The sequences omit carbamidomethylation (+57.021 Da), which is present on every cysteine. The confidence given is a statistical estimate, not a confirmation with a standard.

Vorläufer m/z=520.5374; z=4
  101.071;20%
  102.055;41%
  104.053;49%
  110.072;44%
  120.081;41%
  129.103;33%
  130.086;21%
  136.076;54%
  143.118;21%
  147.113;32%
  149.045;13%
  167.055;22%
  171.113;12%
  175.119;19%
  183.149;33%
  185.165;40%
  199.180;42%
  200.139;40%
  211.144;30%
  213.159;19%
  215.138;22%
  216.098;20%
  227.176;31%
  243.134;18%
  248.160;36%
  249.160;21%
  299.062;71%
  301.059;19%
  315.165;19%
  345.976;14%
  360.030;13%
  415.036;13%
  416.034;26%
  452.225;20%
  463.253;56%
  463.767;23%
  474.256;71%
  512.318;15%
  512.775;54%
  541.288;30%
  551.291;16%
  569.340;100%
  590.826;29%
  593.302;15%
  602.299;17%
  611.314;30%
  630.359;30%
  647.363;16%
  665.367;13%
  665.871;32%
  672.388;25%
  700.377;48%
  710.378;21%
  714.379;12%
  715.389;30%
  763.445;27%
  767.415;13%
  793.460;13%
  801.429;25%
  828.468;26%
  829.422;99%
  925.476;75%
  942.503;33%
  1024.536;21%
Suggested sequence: RLLEGMELIVSQVHPETK
Estimated probability: 99%
Mods: none | Elemental formula: C91H155N25O28S | Share of listed intensity explained: 57% | Protein match: Prolactin (PRL, P01236) | Location: 153-170 | Order not shown by the fragments: R1-E4, S11-Q12, P15-E16
Assigned peaks:
mz,ion
569.340,b5
829.422,b7
925.476,y8
474.256,y4
512.775,y9(2+)
104.053,M immonium
700.377,b6
110.072,H immonium
199.180,int(LL-CO)
102.055,E immonium
185.165,int(IV-CO)
248.160,y2
129.103,y1-H2O
942.503,b8
147.113,y1
227.176,int(LL)
611.314,y5
801.429,a7
672.388,a6
215.138,int(LE-CO)
710.378,y6
1024.536,y9
130.086,y1-NH3
101.071,Q immonium
216.098,int(SQ)
452.225,int(SQVH)
213.159,int(IV)
315.165,int(VSQ)
243.134,int(LE)
512.318,b4
593.302,y5-H2O

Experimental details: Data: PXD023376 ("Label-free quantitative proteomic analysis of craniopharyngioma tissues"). This sample is of Homo sapiens origin. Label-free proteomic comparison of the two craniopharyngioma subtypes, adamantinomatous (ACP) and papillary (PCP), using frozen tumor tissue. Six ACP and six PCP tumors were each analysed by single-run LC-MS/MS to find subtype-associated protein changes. Frozen tumor tissue digested with trypsin; label-free nanoLC-MS/MS on Ultimate 3000 RSLC with EASY-Spray C18 50 cm column coupled to Q Exactive Plus, data-dependent top-15 HCD acquisition. Sample conditions: material: tumor tissue; clinical group: adamantinomatous craniopharyngioma. Protein cleavage by trypsin. The instrument was Q Exactive Plus, and the fragmentation method was HCD.